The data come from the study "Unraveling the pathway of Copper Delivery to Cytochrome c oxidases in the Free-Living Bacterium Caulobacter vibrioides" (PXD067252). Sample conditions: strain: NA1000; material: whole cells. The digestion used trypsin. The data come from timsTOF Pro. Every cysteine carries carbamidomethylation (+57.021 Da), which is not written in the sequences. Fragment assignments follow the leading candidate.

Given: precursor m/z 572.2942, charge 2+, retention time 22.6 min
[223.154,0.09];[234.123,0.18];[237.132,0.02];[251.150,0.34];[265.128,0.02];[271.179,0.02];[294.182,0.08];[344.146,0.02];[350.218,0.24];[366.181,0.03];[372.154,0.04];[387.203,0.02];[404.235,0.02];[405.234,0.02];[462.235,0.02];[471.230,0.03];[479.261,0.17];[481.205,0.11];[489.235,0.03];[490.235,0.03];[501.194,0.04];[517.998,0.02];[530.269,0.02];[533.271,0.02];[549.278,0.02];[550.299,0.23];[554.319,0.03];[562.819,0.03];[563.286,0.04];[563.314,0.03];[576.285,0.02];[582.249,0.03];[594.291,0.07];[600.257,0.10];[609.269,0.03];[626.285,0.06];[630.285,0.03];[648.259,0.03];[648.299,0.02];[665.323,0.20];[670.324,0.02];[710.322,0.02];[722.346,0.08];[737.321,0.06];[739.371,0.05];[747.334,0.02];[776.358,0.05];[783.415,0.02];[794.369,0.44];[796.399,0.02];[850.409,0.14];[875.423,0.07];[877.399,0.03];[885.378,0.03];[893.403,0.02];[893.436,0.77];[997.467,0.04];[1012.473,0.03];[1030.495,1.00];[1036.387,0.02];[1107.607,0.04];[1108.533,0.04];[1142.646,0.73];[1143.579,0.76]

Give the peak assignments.
| m/z | ion |
|---|---|
| 294.182 | y2+ +FK |
| 550.299 | y5+ +AGQ |
| 794.369 | y7+ +ED |
| 893.436 | y8+ +V |
| 1030.495 | y9+ +H |
| 251.150 | b2+ +LH |
| 350.218 | b3+ +V |
| 479.261 | b4+ +E |
| 594.291 | b5+ +D |
| 665.323 | b6+ +A |
| 722.346 | b7+ +G |
| 850.409 | b8+ +Q |
| 997.467 | b9+ +F |
| 462.235 | y4-NH3+ |
| 533.271 | y5-NH3+ |
| 648.299 | y6-NH3+ |
| 776.358 | y7-H2O+ |
| 875.423 | y8-H2O+ |
| 490.235 | b9-H2O++ |
| 223.154 | a2+ |
| 563.286 | precursor-H2O++ |
| 1143.579 | precursor+ |
| 344.146 | VED internal |
| 372.154 | DAGQ internal |
| 481.205 | HVED internal |

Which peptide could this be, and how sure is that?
{"LHVEDAGQFK": "99%"}